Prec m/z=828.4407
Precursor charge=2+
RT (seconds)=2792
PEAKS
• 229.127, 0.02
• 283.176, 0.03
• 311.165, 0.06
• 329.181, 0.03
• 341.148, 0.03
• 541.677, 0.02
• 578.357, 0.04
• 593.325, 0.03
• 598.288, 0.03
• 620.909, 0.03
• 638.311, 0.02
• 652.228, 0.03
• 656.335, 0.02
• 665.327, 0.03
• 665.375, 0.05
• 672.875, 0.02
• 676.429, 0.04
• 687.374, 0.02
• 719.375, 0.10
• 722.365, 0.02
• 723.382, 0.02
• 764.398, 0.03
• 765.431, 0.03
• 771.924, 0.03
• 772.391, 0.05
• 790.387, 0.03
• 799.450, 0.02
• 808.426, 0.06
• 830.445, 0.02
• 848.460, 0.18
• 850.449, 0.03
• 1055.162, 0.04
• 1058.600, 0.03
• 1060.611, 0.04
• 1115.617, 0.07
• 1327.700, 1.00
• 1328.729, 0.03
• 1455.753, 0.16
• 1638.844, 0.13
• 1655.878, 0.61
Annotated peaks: 848.460 -> y8 | 1058.600 -> y10 +PI | 1115.617 -> y11 +G | 1327.700 -> y13 +PD | 1455.753 -> y14 +Q | 329.181 -> b3 +LSQ | 598.288 -> b6 +PDG | 808.426 -> b8 +PI | 229.127 -> y2-NH3 | 830.445 -> y8-H2O | 719.375 -> y14-H2O^2 | 1655.878 -> parent | 341.148 -> QPD internal
ID: LSQPDGPIGDVFLAAR
Reliability: probable
Other candidates: n/a
Calculated monoisotopic mass: 1654.8679 Da
Precursor mass error: -0.6 ppm
From protein: Ferritin-like domain protein (CCNA_01806, A0A0H3CAC8)
Measured neutral mass: 1654.867 Da
Residues whose order the peaks leave open: L1-S2, P4-D5, P7-I8, G9-R16

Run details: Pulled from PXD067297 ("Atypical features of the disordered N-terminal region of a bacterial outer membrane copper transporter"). Sample source (organism): Caulobacter vibrioides NA1000. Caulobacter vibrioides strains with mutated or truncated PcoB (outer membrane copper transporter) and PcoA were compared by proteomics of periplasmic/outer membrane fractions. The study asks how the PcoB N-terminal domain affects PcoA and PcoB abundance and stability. Sample conditions: strain: NA1000; medium: PYE. Proteolytic enzyme: trypsin. Data were collected on timsTOF Pro.